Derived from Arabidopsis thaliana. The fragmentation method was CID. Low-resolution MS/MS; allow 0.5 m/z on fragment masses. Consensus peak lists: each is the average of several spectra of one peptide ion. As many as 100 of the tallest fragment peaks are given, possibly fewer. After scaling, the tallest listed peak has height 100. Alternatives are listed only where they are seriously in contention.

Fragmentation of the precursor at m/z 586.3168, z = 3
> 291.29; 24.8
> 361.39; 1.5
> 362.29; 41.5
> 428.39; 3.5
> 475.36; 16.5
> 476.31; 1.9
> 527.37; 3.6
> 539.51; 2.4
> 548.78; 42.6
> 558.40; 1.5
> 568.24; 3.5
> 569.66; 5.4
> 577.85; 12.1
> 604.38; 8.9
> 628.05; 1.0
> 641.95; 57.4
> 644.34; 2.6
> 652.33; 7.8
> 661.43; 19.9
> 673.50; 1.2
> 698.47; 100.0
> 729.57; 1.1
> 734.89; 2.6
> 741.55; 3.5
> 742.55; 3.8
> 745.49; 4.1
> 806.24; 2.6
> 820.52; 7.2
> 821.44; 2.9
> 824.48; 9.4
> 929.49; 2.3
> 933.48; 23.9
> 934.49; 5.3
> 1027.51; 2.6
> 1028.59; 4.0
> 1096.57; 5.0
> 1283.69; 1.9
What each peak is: {"291.29": "y1", "362.29": "y2", "475.36": "y3", "604.38": "y4", "661.43": "y5", "824.48": "y6", "652.33": "b4", "820.52": "b6", "933.48": "b7", "1096.57": "b8", "548.78": "b8++", "641.95": "b10++", "698.47": "b11++", "644.34": "y5-NH3", "568.24": "b9-H2O++", "476.31": "y3 isotope", "821.44": "b6 isotope", "934.49": "b7 isotope"}
Leading candidate: (+144.10)-YETNPALYGELAK(+144.10) (almost certain, 99%)
Chemical formula: C75[13C]6H125N17[15N]2O24
Calculated monoisotopic mass: 1755.9287 Da
Intensity explained: 86%
Backbone bonds with an ion: 8 of 12
Residues whose order the peaks leave open: Y1-N4, P5-A6